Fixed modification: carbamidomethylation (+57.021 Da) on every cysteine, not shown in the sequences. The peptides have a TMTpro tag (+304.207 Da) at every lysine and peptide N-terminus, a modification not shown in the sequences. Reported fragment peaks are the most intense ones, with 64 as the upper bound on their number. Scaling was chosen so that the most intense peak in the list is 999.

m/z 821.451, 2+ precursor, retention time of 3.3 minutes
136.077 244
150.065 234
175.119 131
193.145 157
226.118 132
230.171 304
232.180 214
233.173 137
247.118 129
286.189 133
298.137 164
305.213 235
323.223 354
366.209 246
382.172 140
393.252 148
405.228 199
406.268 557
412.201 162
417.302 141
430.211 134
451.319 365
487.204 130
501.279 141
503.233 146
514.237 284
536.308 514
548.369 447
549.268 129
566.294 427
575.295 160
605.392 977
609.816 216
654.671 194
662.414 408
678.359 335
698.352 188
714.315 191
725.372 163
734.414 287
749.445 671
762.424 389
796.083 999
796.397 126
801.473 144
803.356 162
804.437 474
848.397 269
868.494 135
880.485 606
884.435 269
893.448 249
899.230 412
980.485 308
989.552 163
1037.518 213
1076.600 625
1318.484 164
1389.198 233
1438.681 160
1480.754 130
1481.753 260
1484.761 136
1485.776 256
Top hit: TCPVMSGGPK (99%)
PTMs: only the fixed ones; Monoisotopic mass: 1640.8875 Da; Backbone bonds with an ion: 8 of 9; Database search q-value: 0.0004; Protein match: MOB kinase activator 3B (MOB3B, Q86TA1); Location: 86-95; Organism: Homo sapiens; Neutral mass: 1640.887 Da; Order taken from the database: P3-V4
Peak assignments: 605.392 y3 | 749.445 y5 | 1076.600 y8 | 880.485 y6 | 406.268 b1 | 548.369 y2 | 566.294 b2 | 662.414 y4 | 762.424 b4 | 451.319 y1 | 980.485 b6 | 734.414 a4 | 893.448 b5 | 305.213 intact tag | 609.816 y9-18(2+) | 1037.518 b7

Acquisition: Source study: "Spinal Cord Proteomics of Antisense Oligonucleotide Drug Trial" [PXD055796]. The sample was sourced from Homo sapiens. Proteolytic enzyme: trypsin. Data were collected with HCD fragmentation on Orbitrap Astral.